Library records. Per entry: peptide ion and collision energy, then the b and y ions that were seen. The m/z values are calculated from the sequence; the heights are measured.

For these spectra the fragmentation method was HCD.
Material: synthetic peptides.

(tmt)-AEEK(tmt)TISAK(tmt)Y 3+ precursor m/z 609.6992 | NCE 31
m=301.207 h=20 "b1"
m=430.250 h=20 "b2"
m=458.779 h=20 "b4²⁺"
m=509.303 h=40 "b5²⁺"
m=539.339 h=20 "y2"
m=559.292 h=30 "b3"
m=565.845 h=70 "b6²⁺"
m=609.361 h=999 "b7²⁺"
m=610.376 h=689 "y3"
m=634.903 h=50 "y7²⁺"
m=644.879 h=20 "b8²⁺"
m=697.408 h=90 "y4"
m=699.424 h=40 "y8²⁺"
m=763.945 h=50 "y9²⁺"
m=810.492 h=20 "y5"
m=911.540 h=20 "y6"

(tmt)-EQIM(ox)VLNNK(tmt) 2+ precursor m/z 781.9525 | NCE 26
m=359.213 h=999 "b1"
m=376.276 h=500 "y1"
m=487.271 h=999 "b2"
m=490.319 h=500 "y2"
m=600.355 h=999 "b3"
m=604.362 h=999 "y3"
m=717.446 h=999 "y4"
m=816.514 h=500 "y5"
m=846.459 h=500 "b5"
m=963.549 h=500 "y6"

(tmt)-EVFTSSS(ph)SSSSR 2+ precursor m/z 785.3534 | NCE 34
m=175.119 h=649 "y1"
m=262.151 h=120 "y2"
m=349.183 h=100 "y3"
m=359.213 h=999 "b1"
m=436.215 h=80 "y4"
m=458.281 h=589 "b2"
m=523.247 h=240 "y5"
m=605.350 h=340 "b3"
m=706.397 h=330 "b4"
m=793.429 h=310 "b5"
m=880.461 h=60 "b6"

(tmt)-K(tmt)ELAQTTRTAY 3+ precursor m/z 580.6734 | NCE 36
m=182.081 h=280 "y1"
m=253.118 h=100 "y2"
m=294.218 h=160 "b1²⁺"
m=354.166 h=10 "y3"
m=358.739 h=999 "b2²⁺"
m=415.281 h=509 "b3²⁺"
m=450.800 h=410 "b4²⁺"
m=510.267 h=40 "y4"
m=514.829 h=559 "b5²⁺"
m=565.353 h=360 "b6²⁺"
m=587.428 h=30 "b1"
m=611.315 h=80 "y5"
m=615.877 h=180 "b7²⁺"
m=712.362 h=120 "y6"
m=716.471 h=30 "b2"
m=829.555 h=20 "b3"
m=840.421 h=130 "y7"
m=900.592 h=30 "b4"
m=911.458 h=220 "y8"
m=1024.542 h=140 "y9"
m=1028.651 h=20 "b5"
m=1153.585 h=110 "y10"

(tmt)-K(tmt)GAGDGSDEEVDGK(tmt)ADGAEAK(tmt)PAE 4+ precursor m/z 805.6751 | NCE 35
m=219.098 h=20 "y2"
m=294.218 h=30 "b1²⁺"
m=316.150 h=170 "y3"
m=322.728 h=20 "b2²⁺"
m=358.247 h=60 "b3²⁺"
m=386.758 h=40 "b4²⁺"
m=444.271 h=789 "b5²⁺"
m=472.782 h=50 "b6²⁺"
m=516.298 h=40 "b7²⁺"
m=573.811 h=380 "b8²⁺"
m=587.428 h=20 "b1"
m=638.333 h=140 "b9²⁺"
m=673.408 h=60 "y4"
m=678.363 h=130 "b14³⁺"
m=702.042 h=80 "b15³⁺"
m=702.854 h=270 "b10²⁺"
m=740.385 h=699 "b16³⁺"
m=744.445 h=110 "y5"
m=752.388 h=90 "b11²⁺"
m=759.392 h=50 "b17³⁺"
m=772.938 h=20 "y11²⁺"
m=783.071 h=60 "b18³⁺"
m=801.449 h=999 "y12²⁺"
m=809.902 h=460 "b12²⁺"
m=826.085 h=100 "b19³⁺"
m=838.412 h=10 "b13²⁺"
m=849.764 h=40 "b20³⁺"
m=858.962 h=90 "y13²⁺"
m=873.488 h=50 "y6"
m=887.535 h=50 "b5"
m=908.496 h=70 "y14²⁺"
m=944.525 h=20 "y7"
m=968.850 h=80 "b21³⁺"
m=973.018 h=40 "y15²⁺"
m=1001.547 h=220 "y8"
m=1037.539 h=70 "y16²⁺"
m=1110.073 h=20 "b16²⁺"
m=1116.573 h=40 "y9"
m=1146.615 h=20 "b8"
m=1167.079 h=90 "y19²⁺"
m=1187.611 h=30 "y10"
m=1238.624 h=10 "b19²⁺"

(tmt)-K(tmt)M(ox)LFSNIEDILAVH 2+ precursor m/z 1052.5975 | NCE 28
m=156.077 h=230 "y1"
m=255.145 h=130 "y2"
m=326.182 h=110 "y3"
m=439.266 h=80 "y4"
m=552.350 h=80 "y5"
m=587.428 h=20 "b1"
m=654.891 h=20 "b7²⁺"
m=667.377 h=20 "y6"
m=719.412 h=10 "b8²⁺"
m=776.926 h=200 "b9²⁺"
m=796.420 h=10 "y7"
m=833.468 h=280 "b10²⁺"
m=890.010 h=440 "b11²⁺"
m=925.529 h=999 "b12²⁺"
m=975.063 h=669 "b13²⁺"
m=994.616 h=10 "b4"
m=1437.818 h=10 "b8"
m=1552.844 h=40 "b9"
m=1665.929 h=20 "b10"
m=1779.013 h=20 "b11"
m=1850.050 h=20 "b12"
m=1949.118 h=20 "b13"

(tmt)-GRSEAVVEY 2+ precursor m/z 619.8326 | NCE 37
m=182.081 h=310 "y1"
m=311.124 h=40 "y2"
m=330.187 h=430 "b4²⁺"
m=365.706 h=549 "b5²⁺"
m=410.192 h=10 "y3"
m=415.240 h=999 "b6²⁺"
m=443.293 h=40 "b2"
m=464.774 h=729 "b7²⁺"
m=529.296 h=939 "b8²⁺"
m=530.325 h=10 "b3"
m=659.367 h=180 "b4"
m=730.405 h=430 "b5"
m=829.473 h=779 "b6"
m=928.541 h=240 "b7"
m=1057.584 h=120 "b8"

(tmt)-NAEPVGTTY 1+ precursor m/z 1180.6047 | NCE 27
m=344.213 h=80 "b1"
m=415.250 h=110 "b2"
m=544.293 h=999 "b3"
m=637.319 h=270 "y6"
m=641.346 h=80 "b4"
m=740.414 h=370 "b5"
m=766.362 h=30 "y7"
m=797.435 h=150 "b6"
m=837.399 h=10 "y8"
m=898.483 h=210 "b7"
m=999.531 h=180 "b8"

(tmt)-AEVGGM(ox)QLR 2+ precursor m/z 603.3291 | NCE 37
m=175.119 h=549 "y1"
m=288.203 h=80 "y2"
m=301.207 h=300 "b1"
m=416.262 h=120 "y3"
m=430.250 h=490 "b2"
m=529.318 h=999 "b3"
m=586.340 h=240 "b4"
m=643.361 h=729 "b5"
m=677.340 h=70 "y6"
m=776.408 h=60 "y7"
m=790.397 h=230 "b6"
m=905.451 h=60 "y8"
m=918.455 h=160 "b7"
m=1031.539 h=90 "b8"